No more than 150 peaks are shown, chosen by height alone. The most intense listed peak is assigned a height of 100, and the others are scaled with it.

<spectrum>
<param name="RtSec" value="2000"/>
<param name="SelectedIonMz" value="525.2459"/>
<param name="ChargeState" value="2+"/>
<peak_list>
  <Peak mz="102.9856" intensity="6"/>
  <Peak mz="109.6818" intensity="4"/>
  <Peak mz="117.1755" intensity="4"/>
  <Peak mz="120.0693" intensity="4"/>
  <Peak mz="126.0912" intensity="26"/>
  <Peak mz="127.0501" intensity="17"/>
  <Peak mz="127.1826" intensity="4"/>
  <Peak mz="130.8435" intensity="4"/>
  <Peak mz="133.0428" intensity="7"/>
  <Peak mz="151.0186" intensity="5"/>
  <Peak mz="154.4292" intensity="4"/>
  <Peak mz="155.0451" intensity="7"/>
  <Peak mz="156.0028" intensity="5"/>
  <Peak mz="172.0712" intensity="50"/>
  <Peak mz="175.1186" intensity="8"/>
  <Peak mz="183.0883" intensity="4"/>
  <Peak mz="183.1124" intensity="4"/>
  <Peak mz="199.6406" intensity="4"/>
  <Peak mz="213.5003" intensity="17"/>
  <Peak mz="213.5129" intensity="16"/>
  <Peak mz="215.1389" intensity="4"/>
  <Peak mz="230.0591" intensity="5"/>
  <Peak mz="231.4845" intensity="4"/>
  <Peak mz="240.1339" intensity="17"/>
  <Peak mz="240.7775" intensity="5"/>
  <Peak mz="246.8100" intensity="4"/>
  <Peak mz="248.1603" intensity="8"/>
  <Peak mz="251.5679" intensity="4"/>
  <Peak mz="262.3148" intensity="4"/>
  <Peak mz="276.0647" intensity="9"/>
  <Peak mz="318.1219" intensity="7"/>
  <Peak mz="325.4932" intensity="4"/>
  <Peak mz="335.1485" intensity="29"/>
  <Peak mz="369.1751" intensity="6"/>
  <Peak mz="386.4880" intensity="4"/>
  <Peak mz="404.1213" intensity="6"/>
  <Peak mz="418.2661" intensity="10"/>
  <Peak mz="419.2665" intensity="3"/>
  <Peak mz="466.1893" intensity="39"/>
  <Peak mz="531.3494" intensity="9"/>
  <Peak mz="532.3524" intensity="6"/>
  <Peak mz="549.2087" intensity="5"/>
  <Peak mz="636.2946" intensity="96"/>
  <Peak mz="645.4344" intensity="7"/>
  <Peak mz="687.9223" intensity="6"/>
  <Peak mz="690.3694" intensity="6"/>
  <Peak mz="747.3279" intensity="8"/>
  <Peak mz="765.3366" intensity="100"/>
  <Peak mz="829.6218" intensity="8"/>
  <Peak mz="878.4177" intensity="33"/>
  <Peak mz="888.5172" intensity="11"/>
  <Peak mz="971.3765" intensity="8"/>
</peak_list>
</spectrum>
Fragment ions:
* 126.09 = immonium K(ac)-NH3
* 133.04 = immonium C(cam)
* 155.05 = b2-NH3
* 172.07 = b2
* 175.12 = y1
* 318.12 = y2-NH3
* 335.15 = y2
* 466.19 = y3
* 636.29 = y4
* 747.33 = y5-H2O
* 765.34 = y5
* 878.42 = y6
Top candidate: GNLEK(ac)MC(cam)R [0.99]
Modifications: acetylation on K5 and carbamidomethylation on C7; Precursor mass error: -2.0 ppm; Share of listed intensity explained: 61%; Backbone bonds with an ion: 6 of 7; Precursor neutral mass: 1048.477 Da; Order taken from the database: G1-N2

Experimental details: The sample comes from Mus musculus. Sample details: genotype: PABPN1 knockdown (shRNA); extract: acetyl-lysine peptide enrichment. The enzyme used for digestion was trypsin. Spectra were acquired on Q Exactive.